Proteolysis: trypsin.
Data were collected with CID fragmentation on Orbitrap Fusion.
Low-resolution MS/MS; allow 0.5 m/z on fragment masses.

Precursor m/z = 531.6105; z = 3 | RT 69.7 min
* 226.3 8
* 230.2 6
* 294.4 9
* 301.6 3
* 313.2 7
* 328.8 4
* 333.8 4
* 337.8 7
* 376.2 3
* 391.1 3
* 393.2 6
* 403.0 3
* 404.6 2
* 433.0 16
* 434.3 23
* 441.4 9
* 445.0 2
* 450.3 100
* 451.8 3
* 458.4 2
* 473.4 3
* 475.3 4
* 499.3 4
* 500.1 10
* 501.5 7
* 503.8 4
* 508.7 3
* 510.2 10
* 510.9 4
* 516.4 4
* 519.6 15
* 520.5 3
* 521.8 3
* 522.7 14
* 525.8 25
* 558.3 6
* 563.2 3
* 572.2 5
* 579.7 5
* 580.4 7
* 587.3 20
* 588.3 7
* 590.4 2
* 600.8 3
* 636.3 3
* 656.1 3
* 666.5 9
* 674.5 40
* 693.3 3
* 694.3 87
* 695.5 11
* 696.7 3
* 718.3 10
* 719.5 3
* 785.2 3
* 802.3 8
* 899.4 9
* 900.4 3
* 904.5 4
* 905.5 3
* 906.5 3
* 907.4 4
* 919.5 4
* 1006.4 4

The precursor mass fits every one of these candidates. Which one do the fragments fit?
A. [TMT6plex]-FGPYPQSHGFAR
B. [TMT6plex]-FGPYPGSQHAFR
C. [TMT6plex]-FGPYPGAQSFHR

A

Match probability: 99%
Peaks accounted for: 450.3 y8(2+) or y4; 694.3 b4; 674.5 b10(2+); 525.8 parent-H2O(3+); 434.3 b2; 587.3 y5; 522.7 y9-H2O(2+); 695.5 b4 M+1; 899.4 y8; 441.4 y8-H2O(2+); 294.4 y5(2+); 802.3 y7; 588.3 y5 M+1; 337.8 y6(2+); 580.4 y10(2+); 919.5 b6; 1006.4 b7; 503.8 b7(2+); 900.4 y8 M+1; 376.2 y3-NH3